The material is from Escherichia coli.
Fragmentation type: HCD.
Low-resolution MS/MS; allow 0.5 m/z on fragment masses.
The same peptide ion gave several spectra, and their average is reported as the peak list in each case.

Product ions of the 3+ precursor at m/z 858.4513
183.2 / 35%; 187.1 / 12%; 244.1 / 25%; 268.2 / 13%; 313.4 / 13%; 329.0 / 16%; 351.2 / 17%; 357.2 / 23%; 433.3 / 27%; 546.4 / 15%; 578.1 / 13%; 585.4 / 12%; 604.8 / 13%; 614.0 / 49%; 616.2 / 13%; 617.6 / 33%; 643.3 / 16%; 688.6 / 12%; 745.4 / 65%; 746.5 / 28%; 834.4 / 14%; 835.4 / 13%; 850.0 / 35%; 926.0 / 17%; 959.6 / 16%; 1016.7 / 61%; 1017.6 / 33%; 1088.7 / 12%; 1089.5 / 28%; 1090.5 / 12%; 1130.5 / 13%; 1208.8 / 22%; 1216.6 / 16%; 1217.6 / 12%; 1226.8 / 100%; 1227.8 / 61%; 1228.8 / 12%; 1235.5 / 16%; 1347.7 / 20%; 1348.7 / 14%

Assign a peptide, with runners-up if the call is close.
DAGLMQFANGTQIPIGTLGAAISQAK
Estimated confidence: 99%
Also possible: none

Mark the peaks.
- b2+, 187.1
- b3+, 244.1
- b4+, 357.2
- y4+, 433.3
- y5+, 546.4
- y13++, 614.0
- b6+, 616.2
- y7+, 688.6
- y8+, 745.4
- y8+ isotope, 746.5
- b8+, 834.4
- y10+, 959.6
- y11+, 1016.7
- y11+ isotope, 1017.6
- b11-NH3+, 1089.5
- b11-NH3+ isotope, 1090.5
- y13-H2O+, 1208.8
- b12-H2O+, 1216.6
- y13+, 1226.8
- y13+ isotope, 1227.8
- b13+, 1347.7
- b13+ isotope, 1348.7

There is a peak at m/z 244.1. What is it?
The peak at m/z 244.1 is b3+: the first 3 residues (DAG), charge 1+.

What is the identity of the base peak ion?
m/z 1226.8: y13+, the last 13 residues (PIGTLGAAISQAK), charge 1+.